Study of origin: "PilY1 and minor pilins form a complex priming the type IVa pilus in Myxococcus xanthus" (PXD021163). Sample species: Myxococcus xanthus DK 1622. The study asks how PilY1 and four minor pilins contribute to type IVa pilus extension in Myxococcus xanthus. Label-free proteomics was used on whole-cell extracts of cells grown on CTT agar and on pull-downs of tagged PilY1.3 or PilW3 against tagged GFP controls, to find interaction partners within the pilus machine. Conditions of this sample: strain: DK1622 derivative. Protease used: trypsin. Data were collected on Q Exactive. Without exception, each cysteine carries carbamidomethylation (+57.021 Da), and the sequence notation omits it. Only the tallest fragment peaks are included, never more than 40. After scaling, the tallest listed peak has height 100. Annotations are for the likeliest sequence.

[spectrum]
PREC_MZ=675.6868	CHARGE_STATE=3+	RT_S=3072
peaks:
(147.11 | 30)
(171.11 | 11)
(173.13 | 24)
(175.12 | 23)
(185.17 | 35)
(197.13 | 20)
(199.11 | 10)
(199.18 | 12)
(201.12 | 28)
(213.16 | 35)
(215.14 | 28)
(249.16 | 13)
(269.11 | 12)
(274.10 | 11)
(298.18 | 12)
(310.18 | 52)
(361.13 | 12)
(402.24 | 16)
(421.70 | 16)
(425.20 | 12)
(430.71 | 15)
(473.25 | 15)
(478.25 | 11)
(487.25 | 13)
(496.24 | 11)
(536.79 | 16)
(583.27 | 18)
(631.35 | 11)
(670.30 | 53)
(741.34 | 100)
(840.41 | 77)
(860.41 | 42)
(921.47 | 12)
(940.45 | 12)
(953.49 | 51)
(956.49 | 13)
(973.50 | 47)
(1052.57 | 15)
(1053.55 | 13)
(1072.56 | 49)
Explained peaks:
- y1 +K, 147.11
- y2 +Y, 310.18
- y3 +D, 425.20
- y4 +A, 496.24
- y5 +S, 583.27
- y6 +S, 670.30
- y7 +A, 741.34
- y8 +V, 840.41
- y9 +I, 953.49
- y10 +V, 1052.57
- y19++, 956.49
- b2 +IS, 201.12
- b9, 860.41
- b9++, 430.71
- b10 +L, 973.50
- b10++, 487.25
- b11 +V, 1072.56
- b11++, 536.79
- b9-H2O++, 421.70
- b10-H2O++, 478.25
- a2, 173.13
- int(VA), 171.11
- int(LV-CO), 185.17
- int(LV), 213.16
- int(SAD), 274.10
- int(SSAD), 361.13
Likeliest peptide: ISADKGSNSLVIVASSADYK
How sure: 99%
Mods: none | Elemental formula: C87H145N23O32 | Calculated monoisotopic mass: 2024.0426 Da | Bond coverage: 13 of 19 | Protein's organism: Myxococcus xanthus | Precursor neutral mass: 2024.039 Da